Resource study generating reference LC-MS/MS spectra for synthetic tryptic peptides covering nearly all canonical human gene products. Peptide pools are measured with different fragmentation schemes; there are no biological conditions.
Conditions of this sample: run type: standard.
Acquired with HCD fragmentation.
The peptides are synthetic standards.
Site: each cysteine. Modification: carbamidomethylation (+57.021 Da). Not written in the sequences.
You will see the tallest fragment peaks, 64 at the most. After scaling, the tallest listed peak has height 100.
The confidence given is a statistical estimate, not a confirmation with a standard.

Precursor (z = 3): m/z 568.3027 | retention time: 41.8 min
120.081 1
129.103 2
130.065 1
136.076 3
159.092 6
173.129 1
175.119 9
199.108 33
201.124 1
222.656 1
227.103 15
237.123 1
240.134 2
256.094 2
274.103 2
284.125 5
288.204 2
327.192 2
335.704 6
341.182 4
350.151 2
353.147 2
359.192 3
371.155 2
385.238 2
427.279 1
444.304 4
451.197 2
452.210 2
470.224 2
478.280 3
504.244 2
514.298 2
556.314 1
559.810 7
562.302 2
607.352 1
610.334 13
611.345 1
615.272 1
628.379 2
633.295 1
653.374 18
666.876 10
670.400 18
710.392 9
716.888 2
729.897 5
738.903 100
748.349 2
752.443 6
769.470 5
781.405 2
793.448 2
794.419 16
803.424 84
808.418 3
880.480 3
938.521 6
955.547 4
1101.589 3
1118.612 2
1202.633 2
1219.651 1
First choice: PEGSLTYWVPERLR (prob. 0.99)
Modified residues: none
Formula: C78H119N21O22
Calculated mass: 1701.8839 Da
Cleavages seen: 12 of 13
Precursor neutral mass: 1701.886 Da
Residues whose order the peaks leave open: P10-E11
Peak assignments: 738.903 y12++, 803.424 y13++, 199.108 a2, 670.400 y5, 653.374 y5-NH3, 794.419 y13-H2O++, 227.103 b2, 610.334 y9++, 666.876 y10++, 175.119 y1, 710.392 y11++, 559.810 y8++, 159.092 W immonium, 752.443 y6-NH3, 938.521 y7-NH3, 335.704 y5++, 284.125 b3, 769.470 y6, 729.897 y12-H2O++, 955.547 y7, 444.304 y3, 478.280 y7++, 1101.589 y8-NH3, 359.192 GSLT internal, 136.076 Y immonium, 562.302 parent-H2O+++, 1118.612 y8, 371.155 b4, 353.147 b4-H2O, 1202.633 y9-NH3, 350.151 YW internal, 385.238 y6++, 327.192 y5-NH3++, 274.103 EGS internal, 288.204 y2, 256.094 EGS-H2O internal, 451.197 TYW internal, 748.349 b7, 173.129 SL-CO internal, 222.656 y3++, 1219.651 y9, 201.124 SL internal, 427.279 y3-NH3